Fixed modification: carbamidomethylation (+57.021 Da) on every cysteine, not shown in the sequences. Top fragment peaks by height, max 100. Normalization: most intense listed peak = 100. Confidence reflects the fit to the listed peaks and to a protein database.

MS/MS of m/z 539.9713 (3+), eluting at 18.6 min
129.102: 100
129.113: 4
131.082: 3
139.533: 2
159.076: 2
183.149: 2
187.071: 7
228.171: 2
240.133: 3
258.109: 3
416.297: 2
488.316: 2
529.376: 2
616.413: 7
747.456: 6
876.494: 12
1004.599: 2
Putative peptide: KVYPRAMGLVDAAAR
Confidence in the match: 60%
Observed mass: 1616.892 Da
Marked peaks: 129.113: Imm-R, 228.171: b2

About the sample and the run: Sample: Microbacterium sp. Recorded for this sample: strain: HG3. Proteolytic enzyme: trypsin. What were the spectra measured on? Q Exactive HF.